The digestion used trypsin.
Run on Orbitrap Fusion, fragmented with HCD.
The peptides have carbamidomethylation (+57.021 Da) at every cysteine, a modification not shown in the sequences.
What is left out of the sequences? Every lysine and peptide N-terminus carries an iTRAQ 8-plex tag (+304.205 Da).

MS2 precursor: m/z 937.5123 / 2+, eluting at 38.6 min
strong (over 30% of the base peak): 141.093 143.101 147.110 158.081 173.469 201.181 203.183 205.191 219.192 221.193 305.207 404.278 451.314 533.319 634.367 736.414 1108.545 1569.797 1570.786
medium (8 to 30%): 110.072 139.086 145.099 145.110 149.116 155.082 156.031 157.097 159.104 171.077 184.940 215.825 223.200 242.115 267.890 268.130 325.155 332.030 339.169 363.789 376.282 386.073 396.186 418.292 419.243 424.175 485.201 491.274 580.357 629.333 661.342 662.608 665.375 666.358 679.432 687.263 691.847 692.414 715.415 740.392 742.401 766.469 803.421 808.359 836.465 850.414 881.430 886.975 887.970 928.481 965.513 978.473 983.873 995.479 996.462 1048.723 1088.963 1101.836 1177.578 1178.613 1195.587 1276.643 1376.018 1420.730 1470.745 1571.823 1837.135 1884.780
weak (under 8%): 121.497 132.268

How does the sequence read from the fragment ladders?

The precursor ion at m/z 937.5123 carries charge 2+, so its neutral mass is 1873.010 Da.

Starting from water plus a proton (19.018), the y series reads from the C-terminus:
y1 451.314: +432.296 = K(+304.21)
y2 580.357: +129.043 = E
y3 679.432: +99.075 = V
y4 766.469: +87.037 = S
y ion 1470.745: +704.276 = an unresolved gap
Last y ion to whole peptide (MH+): 403.27 = V with the terminal +304.21

Start at 1.007 (a proton) and follow the b series from the N-terminus:
b1 404.278: +403.271 = V with the terminal +304.21
b2 533.319: +129.041 = E
b3 634.367: +101.048 = T
b5 881.430: +247.063 = a gap consistent with C(+57.02) + S
b6 995.479: +114.049 = N
b7 1108.545: +113.066 = L/I
b8 1195.587: +87.042 = S
From the final b ion to the whole peptide (MH+ minus water): 660.42 = an unresolved gap

From these steps alone: VET(247.063 Da)NLSVEK. L stands for leucine or isoleucine, which have the same mass.

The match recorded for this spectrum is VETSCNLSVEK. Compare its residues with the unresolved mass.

SC[+57.0215] accounts for the 247.063 gap (calc. 247.063).
Calculated mass 1873.008 Da; observed 1873.010 Da.

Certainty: 0.99
Labelled peaks: 376.282: a1 | 404.278: b1 | 451.314: y1 | 533.319: b2 | 580.357: y2 | 634.367: b3 | 679.432: y3 | 766.469: y4 | 881.430: b5 | 995.479: b6 | 1108.545: b7 | 1177.578: b8-18 | 1195.587: b8 | 1276.643: b9-18 | 1470.745: y10